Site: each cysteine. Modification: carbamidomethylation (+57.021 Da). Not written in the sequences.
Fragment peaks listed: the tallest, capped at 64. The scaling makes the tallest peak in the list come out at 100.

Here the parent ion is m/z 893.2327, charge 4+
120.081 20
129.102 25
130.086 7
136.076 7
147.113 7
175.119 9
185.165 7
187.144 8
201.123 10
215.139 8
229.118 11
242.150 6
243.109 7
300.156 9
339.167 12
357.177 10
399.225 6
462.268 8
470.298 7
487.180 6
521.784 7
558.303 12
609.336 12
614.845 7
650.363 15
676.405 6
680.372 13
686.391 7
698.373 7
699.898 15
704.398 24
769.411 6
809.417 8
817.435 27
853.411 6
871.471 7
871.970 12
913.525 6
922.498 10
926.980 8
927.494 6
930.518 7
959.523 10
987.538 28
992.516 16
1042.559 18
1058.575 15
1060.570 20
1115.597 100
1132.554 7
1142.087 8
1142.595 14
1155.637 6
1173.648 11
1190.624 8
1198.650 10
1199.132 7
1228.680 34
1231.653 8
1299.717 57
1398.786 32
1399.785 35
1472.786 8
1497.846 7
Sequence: VLKESFPSATILDALNQDEVVAIGAGIHAFSLSR isolated at M+1 (confidence 0.90)
Modifications: none
Chemical formula: C160H258N42O50
Theoretical neutral mass: 3567.8937 Da
Matched intensity: 83%
Measured neutral mass: 3568.902 Da (M+1 peak)
Order not shown by the fragments: V1-E4, S5-F6, P7-A9, D13-L15, N16-Q17, D18-E19, S31-S33
Peak annotations:
120.081 20 F immonium
129.102 25 ?
130.086 7 ?
136.076 7 ?
147.113 7 ?
175.119 9 y1
185.165 7 a2
187.144 8 internal TI-CO
201.123 10 internal SL
215.139 8 internal TI
229.118 11 internal LD
242.150 6 internal AIG
243.109 7 internal NQ
300.156 9 internal LDA
339.167 12 ?
357.177 10 internal PSAT
399.225 6 internal EVVA
462.268 8 y4
470.298 7 b4
487.180 6 internal NQDE
521.784 7 b10-H2O²⁺
558.303 12 y11²⁺
609.336 12 y5
614.845 7 y12²⁺
650.363 15 y13²⁺
676.405 6 a6
680.372 13 y6
686.391 7 b6-H2O
698.373 7 ?
699.898 15 y14²⁺
704.398 24 b6
769.411 6 ?
809.417 8 ?
817.435 27 y7
853.411 6 ?
871.471 7 y17²⁺
871.970 12 y17²⁺ iso1
913.525 6 ?
922.498 10 ?
926.980 8 y18-NH3²⁺
927.494 6 y18-NH3²⁺ iso1
930.518 7 y8
959.523 10 b9
987.538 28 y9
992.516 16 y19²⁺
1042.559 18 b10-H2O
1058.575 15 y10
1060.570 20 b10
1115.597 100 y11
1132.554 7 ?
1142.087 8 y22²⁺
1142.595 14 y22²⁺ iso1
1155.637 6 b11-H2O
1173.648 11 b11
1190.624 8 ?
1198.650 10 ?
1199.132 7 ?
1228.680 34 y12
1231.653 8 ?
1299.717 57 y13
1398.786 32 y14
1399.785 35 y14 iso1
1472.786 8 ?
1497.846 7 y15

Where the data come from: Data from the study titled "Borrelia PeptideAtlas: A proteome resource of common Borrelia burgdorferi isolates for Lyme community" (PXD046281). The sample material stems from Borreliella burgdorferi. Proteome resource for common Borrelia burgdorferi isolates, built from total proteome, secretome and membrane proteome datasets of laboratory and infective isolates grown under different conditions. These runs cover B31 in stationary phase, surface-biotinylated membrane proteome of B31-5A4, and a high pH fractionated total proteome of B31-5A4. Conditions of this sample: run type: fraction series; strain: B31-5A4; extract: total proteome, high pH reversed-phase fractionation; fraction: fraction 12.